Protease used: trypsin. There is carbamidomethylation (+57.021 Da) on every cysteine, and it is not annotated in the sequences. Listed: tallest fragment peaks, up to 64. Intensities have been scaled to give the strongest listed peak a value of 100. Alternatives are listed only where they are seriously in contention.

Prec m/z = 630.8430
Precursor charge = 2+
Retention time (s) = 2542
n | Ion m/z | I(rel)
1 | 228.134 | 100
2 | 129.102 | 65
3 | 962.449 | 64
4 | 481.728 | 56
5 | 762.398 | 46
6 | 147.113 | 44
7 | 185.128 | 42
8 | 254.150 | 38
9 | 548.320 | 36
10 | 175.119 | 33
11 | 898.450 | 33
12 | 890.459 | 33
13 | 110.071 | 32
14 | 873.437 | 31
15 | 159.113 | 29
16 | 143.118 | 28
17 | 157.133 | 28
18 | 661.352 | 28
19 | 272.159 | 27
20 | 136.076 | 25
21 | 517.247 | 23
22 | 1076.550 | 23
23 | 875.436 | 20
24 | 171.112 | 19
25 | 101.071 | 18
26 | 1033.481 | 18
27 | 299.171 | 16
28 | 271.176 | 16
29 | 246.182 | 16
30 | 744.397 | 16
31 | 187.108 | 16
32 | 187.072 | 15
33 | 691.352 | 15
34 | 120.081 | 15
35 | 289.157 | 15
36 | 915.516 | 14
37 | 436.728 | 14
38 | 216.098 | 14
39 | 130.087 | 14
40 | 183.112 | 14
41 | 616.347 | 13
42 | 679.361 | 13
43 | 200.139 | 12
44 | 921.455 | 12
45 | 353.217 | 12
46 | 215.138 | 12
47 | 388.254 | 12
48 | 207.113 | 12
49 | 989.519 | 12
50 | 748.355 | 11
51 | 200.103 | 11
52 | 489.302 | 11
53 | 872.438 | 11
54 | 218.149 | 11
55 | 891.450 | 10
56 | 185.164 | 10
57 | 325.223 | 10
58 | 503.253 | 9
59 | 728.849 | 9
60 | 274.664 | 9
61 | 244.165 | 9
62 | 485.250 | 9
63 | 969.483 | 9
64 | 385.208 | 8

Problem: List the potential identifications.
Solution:
  LASVQTGDSLAAK - 99%

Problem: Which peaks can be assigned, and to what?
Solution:
ion	m/z
Imm-Q	101.07
y1-H2O	129.10
y1-NH3	130.09
y1	147.11
a2	157.13
b2	185.13
y2-H2O	200.14
y2	218.15
a3	244.17
b3-H2O	254.15
y3-H2O	271.18
b3	272.16
b4-H2O	353.22
y9-H2O 2+	436.73
y5	489.30
y7	661.35
y8	762.40
y9-H2O	872.44
y9-NH3	873.44
y9	890.46
y10	989.52
y11	1076.55
Probably co-isolated: AGVAPEM(+15.99)VDEVK (2+), giving b3 228.13, y2 246.18, b4 299.17, y8 962.45, y9 1033.48